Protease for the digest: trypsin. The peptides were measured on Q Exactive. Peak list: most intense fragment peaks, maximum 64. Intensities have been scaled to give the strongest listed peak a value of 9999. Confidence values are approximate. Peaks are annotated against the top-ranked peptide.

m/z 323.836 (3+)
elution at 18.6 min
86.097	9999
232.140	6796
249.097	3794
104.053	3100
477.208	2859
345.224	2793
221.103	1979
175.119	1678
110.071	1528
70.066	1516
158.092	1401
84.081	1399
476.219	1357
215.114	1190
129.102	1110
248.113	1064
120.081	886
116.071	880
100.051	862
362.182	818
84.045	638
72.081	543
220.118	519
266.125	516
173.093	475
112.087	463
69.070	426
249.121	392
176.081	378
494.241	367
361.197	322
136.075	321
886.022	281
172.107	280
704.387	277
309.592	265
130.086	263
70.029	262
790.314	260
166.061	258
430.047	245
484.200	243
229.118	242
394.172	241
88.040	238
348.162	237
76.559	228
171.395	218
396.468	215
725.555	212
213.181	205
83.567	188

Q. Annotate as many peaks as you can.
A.
| m/z | ion |
|---|---|
| 175.119 | y1 |
| 232.140 | y2 |
| 345.224 | y3 |
| 704.387 | y6 |
| 266.125 | b2 |
| 494.241 | b4 |
| 158.092 | y1-17 |
| 215.114 | y2-17 |
| 248.113 | b2-18 |
| 249.097 | b2-17 |
| 361.197 | b3-18 |
| 362.182 | b3-17 |
| 476.219 | b4-18 |
| 477.208 | b4-17 |
| 229.118 | internal-LD |
| 84.045 | immonium Q-17 |
| 86.097 | immonium L/I |
| 88.040 | immonium D |
| 104.053 | immonium M |
| 110.071 | immonium H |
| 112.087 | immonium R-17 |

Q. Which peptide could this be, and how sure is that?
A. QHLDMIGR - very high

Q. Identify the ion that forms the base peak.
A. The ion immonium L/I accounts for m/z 86.097: the immonium ion of leucine or isoleucine.